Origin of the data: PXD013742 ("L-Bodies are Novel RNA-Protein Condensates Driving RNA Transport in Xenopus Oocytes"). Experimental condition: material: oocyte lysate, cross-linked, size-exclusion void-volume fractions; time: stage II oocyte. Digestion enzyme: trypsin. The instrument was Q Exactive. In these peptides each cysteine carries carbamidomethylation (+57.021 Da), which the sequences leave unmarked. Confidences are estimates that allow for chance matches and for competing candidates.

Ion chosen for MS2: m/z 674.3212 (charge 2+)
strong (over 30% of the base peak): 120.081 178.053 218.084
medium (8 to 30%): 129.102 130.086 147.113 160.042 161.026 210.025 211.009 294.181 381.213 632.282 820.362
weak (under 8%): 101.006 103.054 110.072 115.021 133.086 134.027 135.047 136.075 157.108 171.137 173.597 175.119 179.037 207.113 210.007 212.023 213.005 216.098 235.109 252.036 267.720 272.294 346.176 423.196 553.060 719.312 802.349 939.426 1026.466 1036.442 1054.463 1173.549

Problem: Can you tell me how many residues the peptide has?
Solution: Residue count: 11.

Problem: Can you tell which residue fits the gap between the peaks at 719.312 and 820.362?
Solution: The match is threonine (T): gap 101.050, residue mass 101.048.

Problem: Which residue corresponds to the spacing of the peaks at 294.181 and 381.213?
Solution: The residue mass of serine (S) is 87.032, which matches the gap of 87.032.

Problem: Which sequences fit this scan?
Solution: RLSCDSTFSFK [99%]

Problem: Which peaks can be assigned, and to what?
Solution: 120.081 [F immonium] | 129.102 [y1-H2O] | 130.086 [y1-NH3] | 147.113 [y1] | 294.181 [y2] | 381.213 [y3] | 632.282 [b5] | 719.312 [b6] | 802.349 [b7-H2O] | 820.362 [b7] | 1026.466 [a9] | 1036.442 [b9-H2O] | 1054.463 [b9]